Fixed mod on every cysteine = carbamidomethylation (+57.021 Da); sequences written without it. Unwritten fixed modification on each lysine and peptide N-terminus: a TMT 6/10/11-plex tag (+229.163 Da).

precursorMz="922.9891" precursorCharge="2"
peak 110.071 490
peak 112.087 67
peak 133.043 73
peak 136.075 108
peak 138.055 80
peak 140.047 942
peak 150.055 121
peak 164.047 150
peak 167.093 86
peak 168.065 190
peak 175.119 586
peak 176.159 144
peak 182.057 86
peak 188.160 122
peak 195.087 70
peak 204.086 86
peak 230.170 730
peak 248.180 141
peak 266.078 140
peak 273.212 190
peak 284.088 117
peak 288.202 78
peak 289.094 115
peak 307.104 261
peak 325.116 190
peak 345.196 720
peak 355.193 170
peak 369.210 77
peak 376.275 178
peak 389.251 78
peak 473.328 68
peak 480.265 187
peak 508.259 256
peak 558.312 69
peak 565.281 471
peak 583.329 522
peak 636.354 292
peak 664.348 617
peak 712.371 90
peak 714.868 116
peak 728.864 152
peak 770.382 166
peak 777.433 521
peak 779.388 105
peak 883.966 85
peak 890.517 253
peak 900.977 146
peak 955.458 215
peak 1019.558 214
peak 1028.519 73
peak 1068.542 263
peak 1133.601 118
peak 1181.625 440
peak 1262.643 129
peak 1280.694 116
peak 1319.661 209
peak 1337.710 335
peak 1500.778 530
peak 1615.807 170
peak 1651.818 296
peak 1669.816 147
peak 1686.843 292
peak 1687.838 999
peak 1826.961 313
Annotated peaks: 110.071 = immonium H; 112.087 = immonium R-NH3; 136.075 = immonium Y; 167.093 = internal GH-CO; 175.119 = y_1; 195.087 = internal GH; 230.170 = cleaved tag; 288.202 = y_2; 345.196 = b_1; 389.251 = y_3; 480.265 = a_2; 508.259 = b_2; 565.281 = b_3; 583.329 = y_5; 636.354 = a_4; 664.348 = b_4; 712.371 = y_6; 728.864 = b_11²⁺; 770.382 = b_12-H2O²⁺; 777.433 = b_5; 779.388 = b_12²⁺; 890.517 = b_6; 955.458 = y_8; 1019.558 = b_7; 1068.542 = y_9; 1133.601 = b_8; 1181.625 = y_10; 1262.643 = b_9; 1280.694 = y_11; 1319.661 = b_10; 1337.710 = y_12; 1500.778 = y_13
ID: DYGVLLENEGHTLR, confident, 99%
Precursor error: +0.3 ppm
Explained intensity: 59%
Organism: Nematostella vectensis
Precursor neutral mass: 1843.964 Da
Order taken from the database: none

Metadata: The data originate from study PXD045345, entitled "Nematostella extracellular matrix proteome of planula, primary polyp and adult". The sample material stems from Nematostella vectensis. Conditions of this sample: material: decellularized mesoglea (extracellular matrix). The sample was digested using trypsin. MS instrument: Q Exactive.